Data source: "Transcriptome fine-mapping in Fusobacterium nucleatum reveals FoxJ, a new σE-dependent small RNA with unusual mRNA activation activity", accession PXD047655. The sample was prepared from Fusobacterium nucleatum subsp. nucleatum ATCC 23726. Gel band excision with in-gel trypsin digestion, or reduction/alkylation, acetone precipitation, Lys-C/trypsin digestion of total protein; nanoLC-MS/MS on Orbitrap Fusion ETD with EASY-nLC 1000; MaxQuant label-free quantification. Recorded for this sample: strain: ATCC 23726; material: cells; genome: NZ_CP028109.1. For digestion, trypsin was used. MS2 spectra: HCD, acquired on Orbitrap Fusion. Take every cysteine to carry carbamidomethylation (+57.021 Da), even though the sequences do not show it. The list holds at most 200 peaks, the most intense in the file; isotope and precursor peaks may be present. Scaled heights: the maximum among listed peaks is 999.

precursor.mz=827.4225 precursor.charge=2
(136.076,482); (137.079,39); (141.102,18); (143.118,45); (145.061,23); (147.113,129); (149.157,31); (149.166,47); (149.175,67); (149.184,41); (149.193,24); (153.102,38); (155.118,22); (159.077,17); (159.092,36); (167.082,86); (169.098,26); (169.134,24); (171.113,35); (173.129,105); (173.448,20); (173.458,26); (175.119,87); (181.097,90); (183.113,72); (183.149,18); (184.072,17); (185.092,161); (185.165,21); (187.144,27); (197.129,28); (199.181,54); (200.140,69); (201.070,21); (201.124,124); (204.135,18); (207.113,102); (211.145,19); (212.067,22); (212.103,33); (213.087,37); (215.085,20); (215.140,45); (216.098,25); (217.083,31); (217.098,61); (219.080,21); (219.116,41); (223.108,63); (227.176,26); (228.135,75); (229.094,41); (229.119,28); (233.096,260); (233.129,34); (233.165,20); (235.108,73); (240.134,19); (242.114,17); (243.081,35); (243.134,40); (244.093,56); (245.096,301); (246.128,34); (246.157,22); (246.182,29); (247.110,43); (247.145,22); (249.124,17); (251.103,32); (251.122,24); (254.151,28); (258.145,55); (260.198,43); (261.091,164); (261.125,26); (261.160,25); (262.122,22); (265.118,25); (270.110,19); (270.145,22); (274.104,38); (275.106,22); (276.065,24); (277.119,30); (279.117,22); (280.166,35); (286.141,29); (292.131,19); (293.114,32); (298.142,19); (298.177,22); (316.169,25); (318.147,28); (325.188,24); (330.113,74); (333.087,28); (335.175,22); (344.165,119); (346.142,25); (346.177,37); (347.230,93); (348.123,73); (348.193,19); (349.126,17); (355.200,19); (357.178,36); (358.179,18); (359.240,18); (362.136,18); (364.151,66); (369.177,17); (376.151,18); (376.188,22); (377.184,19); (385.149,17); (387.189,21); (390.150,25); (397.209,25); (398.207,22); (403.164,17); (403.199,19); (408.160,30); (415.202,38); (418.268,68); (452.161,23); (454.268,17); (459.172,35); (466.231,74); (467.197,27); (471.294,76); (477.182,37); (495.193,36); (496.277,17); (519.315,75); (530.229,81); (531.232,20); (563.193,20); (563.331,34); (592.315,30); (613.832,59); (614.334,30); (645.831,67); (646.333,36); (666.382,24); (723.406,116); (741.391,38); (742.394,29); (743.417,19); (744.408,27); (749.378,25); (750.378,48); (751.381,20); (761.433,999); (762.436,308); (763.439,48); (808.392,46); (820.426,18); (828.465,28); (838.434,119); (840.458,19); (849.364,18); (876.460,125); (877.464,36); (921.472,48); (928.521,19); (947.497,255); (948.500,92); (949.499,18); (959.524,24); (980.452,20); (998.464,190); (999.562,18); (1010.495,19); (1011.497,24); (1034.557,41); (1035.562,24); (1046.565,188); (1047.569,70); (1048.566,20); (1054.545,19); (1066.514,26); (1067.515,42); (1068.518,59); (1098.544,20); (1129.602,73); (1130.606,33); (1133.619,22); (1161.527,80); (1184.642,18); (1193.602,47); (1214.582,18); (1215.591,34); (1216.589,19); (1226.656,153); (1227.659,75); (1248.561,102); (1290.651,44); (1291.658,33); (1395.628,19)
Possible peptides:
1) VTYPM(ox)VADPTGFLAR | 0.99
Mods: oxidation on M5; Calculated mass: 1652.8232 Da; Cleavages seen: 11 of 14; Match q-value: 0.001; Protein: Alkyl hydroperoxide reductase C (ahpC, D5RDF0); Neutral mass: 1652.830 Da
Peak assignments: 175.119 = y1; 246.157 = y2; 359.240 = y3; 563.331 = y5; 761.433 = y7; 876.460 = y8; 947.497 = y9; 1046.565 = y10; 1193.602 = y11; 1290.651 = y12; 645.831 = y12(2+); 201.124 = b2; 743.417 = y7-H2O; 744.408 = y7-NH3; 1129.602 = y11-CH4SO; 1226.656 = y12-CH4SO; 613.832 = y12-CH4SO(2+); 183.113 = b2-H2O; 346.177 = b3-H2O; 173.129 = a2; 286.141 = int VAD; 318.147 = int M(ox)VA; 344.165 = int PM(ox)V; 403.199 = int PTGF; 415.202 = int PM(ox)VA; 530.229 = int PM(ox)VAD; 136.076 = Y immonium; 137.079 = Y immonium+i; 531.232 = int PM(ox)VAD+i; 614.334 = y12-CH4SO(2+)+i; 646.333 = y12(2+)+i; 762.436 = y7+i; 763.439 = y7+2i; 877.464 = y8+i; 948.500 = y9+i; 949.499 = y9+2i; 1047.569 = y10+i; 1048.566 = y10+2i; 1130.606 = y11-CH4SO+i; 1227.659 = y12-CH4SO+i; 1291.658 = y12+i
Another precursor seems to contribute: EMFSYCDGFTASLK/2 at m/z 828.36, with 147.113 = y1; 260.198 = y2; 261.091 = b2; 347.230 = y3; 408.160 = b3; 418.268 = y4; 495.193 = b4; 519.315 = y5; 666.382 = y6; 723.406 = y7; 838.434 = y8; 998.464 = y9; 1161.527 = y10; 1248.561 = y11; 1395.628 = y12